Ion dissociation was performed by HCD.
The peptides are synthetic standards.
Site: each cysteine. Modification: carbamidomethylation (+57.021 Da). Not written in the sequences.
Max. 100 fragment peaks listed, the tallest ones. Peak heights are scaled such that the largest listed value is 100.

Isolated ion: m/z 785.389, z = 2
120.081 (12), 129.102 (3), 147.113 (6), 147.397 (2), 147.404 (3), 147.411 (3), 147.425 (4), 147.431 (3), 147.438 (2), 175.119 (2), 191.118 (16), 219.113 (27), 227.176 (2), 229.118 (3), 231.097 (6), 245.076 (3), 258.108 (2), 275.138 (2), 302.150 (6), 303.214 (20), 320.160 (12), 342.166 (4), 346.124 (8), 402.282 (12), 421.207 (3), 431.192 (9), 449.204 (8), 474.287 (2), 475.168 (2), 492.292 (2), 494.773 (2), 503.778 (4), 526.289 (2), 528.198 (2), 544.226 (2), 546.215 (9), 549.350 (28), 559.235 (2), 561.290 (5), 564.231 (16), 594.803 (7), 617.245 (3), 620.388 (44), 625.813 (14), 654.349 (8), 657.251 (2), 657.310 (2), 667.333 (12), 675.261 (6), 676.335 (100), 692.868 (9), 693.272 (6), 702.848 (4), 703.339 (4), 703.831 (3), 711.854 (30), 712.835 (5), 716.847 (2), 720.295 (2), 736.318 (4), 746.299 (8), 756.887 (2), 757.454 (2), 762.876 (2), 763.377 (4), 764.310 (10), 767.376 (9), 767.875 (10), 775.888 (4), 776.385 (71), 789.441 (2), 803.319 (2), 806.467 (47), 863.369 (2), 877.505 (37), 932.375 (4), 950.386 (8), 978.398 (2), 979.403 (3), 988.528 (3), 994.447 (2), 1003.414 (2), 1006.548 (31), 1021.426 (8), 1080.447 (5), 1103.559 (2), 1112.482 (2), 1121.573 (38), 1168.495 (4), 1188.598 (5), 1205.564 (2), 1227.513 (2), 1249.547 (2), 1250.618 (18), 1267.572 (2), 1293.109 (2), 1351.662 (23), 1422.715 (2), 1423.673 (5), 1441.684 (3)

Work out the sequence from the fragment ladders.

The neutral mass of the precursor (m/z 785.389, 2+) is 1568.763 Da.

y series, read from the C-terminus, starting from water plus a proton (19.018):
y1 147.113: +128.095 = K
y2 303.214: +156.101 = R
y3 402.282: +99.068 = V
y4 549.350: +147.068 = F
y5 620.388: +71.038 = A
y6 806.467: +186.079 = W
y7 877.505: +71.038 = A
y8 1006.548: +129.043 = E
y9 1121.573: +115.025 = D
y10 1250.618: +129.045 = E
y11 1351.662: +101.044 = T
From the final y ion to the whole peptide (MH+): 218.11 = a gap that may be A + F (this step gives no order)

b series read N-terminus first; origin at a proton (1.007):
b2 219.113: +218.106 = a gap that may be A + F (this step gives no order)
b3 320.160: +101.047 = T
b4 449.204: +129.044 = E
b5 564.231: +115.027 = D
b6 693.272: +129.041 = E
b7 764.310: +71.038 = A
b8 950.386: +186.076 = W
b9 1021.426: +71.040 = A
b10 1168.495: +147.069 = F
b11 1267.572: +99.077 = V
b12 1423.673: +156.101 = R
Taking water and the last b ion from MH+ leaves 128.09 = K

From these steps alone: <gap 218.106>TEDEAWAFVRK.

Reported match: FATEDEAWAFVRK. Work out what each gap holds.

FA accounts for the 218.106 gap (calc. 218.106).
Peptide mass: 1568.762 Da (calculated).

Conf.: 99%
Labelled peaks: 147.113 -> y1, 303.214 -> y2, 402.282 -> y3, 549.350 -> y4, 620.388 -> y5, 806.467 -> y6, 877.505 -> y7, 1006.548 -> y8, 503.778 -> y8^2, 1121.573 -> y9, 561.290 -> y9^2, 1250.618 -> y10, 625.813 -> y10^2, 1351.662 -> y11, 676.335 -> y11^2, 711.854 -> y12^2, 219.113 -> b2, 320.160 -> b3, 449.204 -> b4, 564.231 -> b5, 693.272 -> b6, 764.310 -> b7, 950.386 -> b8, 1021.426 -> b9, 1168.495 -> b10, 1267.572 -> b11, 1423.673 -> b12, 129.102 -> y1-H2O, 789.441 -> y6-NH3, 988.528 -> y8-H2O, 494.773 -> y8-H2O^2, 1103.559 -> y9-H2O, 667.333 -> y11-H2O^2, 702.848 -> y12-H2O^2, 302.150 -> b3-H2O, 431.192 -> b4-H2O, 546.215 -> b5-H2O, 675.261 -> b6-H2O, 746.299 -> b7-H2O, 932.375 -> b8-H2O, 1003.414 -> b9-H2O, 1249.547 -> b11-H2O, 191.118 -> a2, 421.207 -> a4, 736.318 -> a7, 776.385 -> p-H2O^2, 231.097 -> int. TE, 245.076 -> int. ED, 346.124 -> int. TED, 475.168 -> int. TEDE, 120.081 -> Imm-F